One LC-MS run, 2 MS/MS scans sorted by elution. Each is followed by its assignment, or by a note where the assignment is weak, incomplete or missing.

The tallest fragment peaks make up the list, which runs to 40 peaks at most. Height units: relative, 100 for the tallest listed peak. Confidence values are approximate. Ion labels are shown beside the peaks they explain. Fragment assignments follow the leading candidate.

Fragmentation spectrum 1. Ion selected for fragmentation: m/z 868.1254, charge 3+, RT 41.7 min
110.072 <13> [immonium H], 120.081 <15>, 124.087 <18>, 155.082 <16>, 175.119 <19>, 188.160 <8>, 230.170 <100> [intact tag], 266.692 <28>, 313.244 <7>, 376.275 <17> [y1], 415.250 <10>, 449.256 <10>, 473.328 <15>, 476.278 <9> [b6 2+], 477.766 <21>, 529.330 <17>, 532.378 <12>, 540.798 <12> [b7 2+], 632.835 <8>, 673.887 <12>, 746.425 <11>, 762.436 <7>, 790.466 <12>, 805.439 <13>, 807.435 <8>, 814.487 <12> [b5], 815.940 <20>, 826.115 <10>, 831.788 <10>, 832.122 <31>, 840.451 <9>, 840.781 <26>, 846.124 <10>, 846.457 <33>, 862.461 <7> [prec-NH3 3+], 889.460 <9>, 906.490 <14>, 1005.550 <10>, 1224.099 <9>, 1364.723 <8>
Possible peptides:
1. [+229.1629]-ITQIEHEVSSSGQEVQSSAK[+229.1629] - 60%
2. another sequence or form - 40%
Observed mass: 2601.354 Da

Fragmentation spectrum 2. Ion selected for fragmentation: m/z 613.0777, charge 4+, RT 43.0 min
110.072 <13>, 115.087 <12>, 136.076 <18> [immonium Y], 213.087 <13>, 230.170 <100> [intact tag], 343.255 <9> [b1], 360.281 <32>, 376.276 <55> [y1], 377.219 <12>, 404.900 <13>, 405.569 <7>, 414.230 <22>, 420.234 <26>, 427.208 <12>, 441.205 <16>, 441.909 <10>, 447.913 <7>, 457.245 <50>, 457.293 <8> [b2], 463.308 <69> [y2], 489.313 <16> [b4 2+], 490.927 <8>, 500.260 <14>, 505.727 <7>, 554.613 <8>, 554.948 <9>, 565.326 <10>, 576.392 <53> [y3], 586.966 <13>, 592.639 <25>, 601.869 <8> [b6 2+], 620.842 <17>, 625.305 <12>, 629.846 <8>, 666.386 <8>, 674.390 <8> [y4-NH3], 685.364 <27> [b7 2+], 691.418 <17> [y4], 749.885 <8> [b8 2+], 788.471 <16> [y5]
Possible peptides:
1. [+229.1629]-LNYK[+229.1629]PQEEYPDLSK[+229.1629] plus a calcium ion in place of two protons (+37.947 Da), site not determined - 90%
Observed mass: 2448.282 Da

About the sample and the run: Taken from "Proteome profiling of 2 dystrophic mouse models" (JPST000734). Organism(s): Mus musculus. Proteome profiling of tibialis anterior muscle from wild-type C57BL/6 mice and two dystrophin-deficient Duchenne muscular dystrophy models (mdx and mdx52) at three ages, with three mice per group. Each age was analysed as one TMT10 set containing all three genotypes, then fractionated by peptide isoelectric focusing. The sample: strain: C57BL/6 background; material: tibialis anterior muscle; health: mixed: healthy and Duchenne muscular dystrophy models; multiplexed genotypes: wild type, mdx, mdx52 (3 mice each); fraction: IEF fraction 67. Cleavage enzyme: trypsin. Mass spectrometer: Q Exactive. Fragmentation method: HCD.